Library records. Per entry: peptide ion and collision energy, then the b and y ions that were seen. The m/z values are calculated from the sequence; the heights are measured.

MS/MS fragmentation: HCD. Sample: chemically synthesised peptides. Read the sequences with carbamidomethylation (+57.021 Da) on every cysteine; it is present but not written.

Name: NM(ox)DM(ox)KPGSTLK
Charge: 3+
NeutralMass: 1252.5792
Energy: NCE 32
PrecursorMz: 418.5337
m_z: [147.113, 260.197, 262.086, 301.679, 365.727, 439.244, 448.277, 505.298, 602.351]
ab: [424, 104, 108, 258, 101, 309, 93, 323, 999]
assignment: ["y1", "y2", "b2", "y6^2", "y7^2", "y8^2", "y4", "y5", "y6"]

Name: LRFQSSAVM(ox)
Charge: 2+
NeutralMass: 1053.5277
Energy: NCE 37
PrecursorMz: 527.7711
m_z: [166.053, 265.122, 270.192, 273.163, 395.714, 417.261, 545.319, 632.352, 719.383, 790.421, 889.489]
ab: [999, 191, 47, 11, 11, 22, 57, 35, 163, 579, 166]
assignment: ["y1", "y2", "b2", "b4^2", "b7^2", "b3", "b4", "b5", "b6", "b7", "b8"]

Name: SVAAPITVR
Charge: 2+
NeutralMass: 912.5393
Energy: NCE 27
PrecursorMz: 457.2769
m_z: [175.119, 187.108, 258.145, 274.187, 293.190, 328.708, 329.182, 375.235, 488.319, 585.372, 656.409, 727.446]
ab: [72, 358, 413, 5, 269, 37, 76, 55, 36, 884, 238, 999]
assignment: ["y1", "b2", "b3", "y2", "y5^2", "y6^2", "b4", "y3", "y4", "y5", "y6", "y7"]

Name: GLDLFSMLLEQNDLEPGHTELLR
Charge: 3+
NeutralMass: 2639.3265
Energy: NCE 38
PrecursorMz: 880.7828
m_z: [171.113, 175.119, 286.140, 288.203, 384.722, 399.224, 401.287, 461.759, 530.330, 631.377, 768.436, 922.510, 1051.553, 1164.637, 1279.664, 1393.707, 1650.808]
ab: [255, 195, 597, 60, 39, 36, 80, 75, 48, 130, 70, 999, 187, 181, 77, 77, 55]
assignment: ["b2", "y1", "b3", "y2", "y6^2", "b4", "y3", "y8^2", "y4", "y5", "y6", "y8", "y9", "y10", "y11", "y12", "y14"]

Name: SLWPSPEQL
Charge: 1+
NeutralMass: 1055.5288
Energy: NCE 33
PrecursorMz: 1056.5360
m_z: [201.123, 260.160, 387.203, 389.203, 484.255, 486.256, 573.288, 670.341, 856.420]
ab: [36, 314, 60, 36, 80, 999, 165, 501, 171]
assignment: ["b2", "y2", "b3", "y3", "b4", "y4", "y5", "y6", "y7"]

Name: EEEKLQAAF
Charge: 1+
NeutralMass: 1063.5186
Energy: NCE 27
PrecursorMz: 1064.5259
m_z: [259.092, 388.135, 516.230, 629.314, 677.398, 757.373, 806.441, 828.410, 899.447]
ab: [130, 165, 270, 967, 223, 902, 287, 975, 999]
assignment: ["b2", "b3", "b4", "b5", "y6", "b6", "y7", "b7", "b8"]

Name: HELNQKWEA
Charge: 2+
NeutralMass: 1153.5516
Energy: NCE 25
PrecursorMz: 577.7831
m_z: [219.098, 267.109, 375.698, 380.193, 405.177, 468.738, 494.236, 533.259, 622.294, 661.330, 750.389, 775.373, 888.457, 936.469, 1017.500]
ab: [53, 386, 21, 90, 180, 481, 79, 999, 206, 35, 490, 83, 309, 120, 161]
assignment: ["y2", "b2", "b6^2", "b3", "y3", "b7^2", "b4", "b8^2", "b5", "y5", "b6", "y6", "y7", "b7", "y8"]

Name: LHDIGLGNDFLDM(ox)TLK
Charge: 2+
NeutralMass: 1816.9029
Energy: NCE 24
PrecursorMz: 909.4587
m_z: [147.113, 251.150, 260.197, 361.245, 366.177, 479.261, 508.280, 536.283, 623.307, 649.367, 670.332, 706.388, 736.391, 779.864, 820.431, 836.406, 852.917, 883.459, 935.458, 998.486, 1082.526, 1112.529, 1169.551, 1195.611, 1282.635, 1310.638, 1339.656, 1452.740, 1567.767]
ab: [74, 999, 62, 41, 799, 549, 227, 256, 124, 460, 27, 90, 47, 39, 83, 25, 375, 133, 119, 76, 58, 88, 537, 71, 134, 115, 601, 225, 478]
assignment: ["y1", "b2", "y2", "y3", "b3", "b4", "y4", "b5", "y5", "b6", "y12^2", "b7", "y6", "b14^2", "b8", "b15^2", "y15^2", "y7", "b9", "y8", "b10", "y9", "y10", "b11", "y11", "b12", "y12", "y13", "y14"]

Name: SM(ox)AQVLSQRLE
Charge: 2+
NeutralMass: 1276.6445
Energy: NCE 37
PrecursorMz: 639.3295
m_z: [148.060, 235.075, 261.145, 306.112, 417.246, 434.170, 533.239, 545.304, 632.336, 745.420, 844.489, 972.547, 1043.584]
ab: [20, 866, 31, 328, 113, 179, 74, 129, 699, 999, 756, 363, 810]
assignment: ["y1", "b2", "y2", "b3", "y3", "b4", "b5", "y4", "y5", "y6", "y7", "y8", "y9"]